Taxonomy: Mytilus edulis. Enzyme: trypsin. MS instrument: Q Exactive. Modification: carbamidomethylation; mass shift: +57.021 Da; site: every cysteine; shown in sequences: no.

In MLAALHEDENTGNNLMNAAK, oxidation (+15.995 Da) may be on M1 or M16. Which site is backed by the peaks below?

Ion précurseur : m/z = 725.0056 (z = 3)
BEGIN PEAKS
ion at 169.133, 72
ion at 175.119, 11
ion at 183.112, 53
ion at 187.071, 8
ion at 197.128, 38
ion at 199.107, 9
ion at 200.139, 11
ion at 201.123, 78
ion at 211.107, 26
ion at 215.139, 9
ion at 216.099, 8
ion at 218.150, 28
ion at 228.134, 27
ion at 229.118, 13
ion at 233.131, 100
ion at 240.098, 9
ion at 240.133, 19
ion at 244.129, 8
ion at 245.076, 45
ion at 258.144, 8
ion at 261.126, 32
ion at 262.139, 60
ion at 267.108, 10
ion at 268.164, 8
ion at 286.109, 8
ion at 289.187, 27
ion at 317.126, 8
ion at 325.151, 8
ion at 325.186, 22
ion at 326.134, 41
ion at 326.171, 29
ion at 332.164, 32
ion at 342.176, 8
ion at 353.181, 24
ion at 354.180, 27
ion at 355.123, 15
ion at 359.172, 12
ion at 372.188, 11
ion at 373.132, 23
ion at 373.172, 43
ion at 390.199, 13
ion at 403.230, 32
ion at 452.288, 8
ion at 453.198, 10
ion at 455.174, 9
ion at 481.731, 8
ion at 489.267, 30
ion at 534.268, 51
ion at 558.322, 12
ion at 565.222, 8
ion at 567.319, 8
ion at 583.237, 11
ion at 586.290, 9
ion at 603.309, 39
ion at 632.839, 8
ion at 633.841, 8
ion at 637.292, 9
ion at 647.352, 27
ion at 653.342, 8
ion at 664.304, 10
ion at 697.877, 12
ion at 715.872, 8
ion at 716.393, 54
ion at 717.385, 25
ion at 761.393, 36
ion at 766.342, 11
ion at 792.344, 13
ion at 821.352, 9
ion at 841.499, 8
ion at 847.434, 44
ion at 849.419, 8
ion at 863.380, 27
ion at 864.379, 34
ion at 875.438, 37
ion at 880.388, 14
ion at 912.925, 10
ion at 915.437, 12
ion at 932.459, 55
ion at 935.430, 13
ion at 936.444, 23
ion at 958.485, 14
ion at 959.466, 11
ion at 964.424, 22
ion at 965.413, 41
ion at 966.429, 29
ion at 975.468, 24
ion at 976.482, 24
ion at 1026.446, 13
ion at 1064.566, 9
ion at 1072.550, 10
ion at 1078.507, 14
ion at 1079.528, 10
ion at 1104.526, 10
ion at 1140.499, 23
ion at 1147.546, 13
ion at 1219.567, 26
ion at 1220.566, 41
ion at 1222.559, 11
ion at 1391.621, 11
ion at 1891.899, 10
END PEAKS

Site = M1; peptide = M(+15.99)LAALHEDENTGNNLMNAAK. Take y5 at 534.268, y8 at 875.438 and y9 at 932.459: this evidence fits M1 and not M16.

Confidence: near certain
Ion assignments:
218.150 → y2
289.187 → y3
403.230 → y4
534.268 → y5
647.352 → y6
761.393 → y7
875.438 → y8
932.459 → y9
1147.546 → y11
1391.621 → y13
261.126 → b2
332.164 → b3
653.342 → b6
1026.446 → b9
1140.499 → b10
200.139 → y2-H2O
201.123 → y2-NH3
915.437 → y9-NH3
197.128 → b2-CH4SO
268.164 → b3-CH4SO
452.288 → b5-CH4SO
233.131 → a2
317.126 → int(MNA)
342.176 → int(NNL)
359.172 → int(NLM)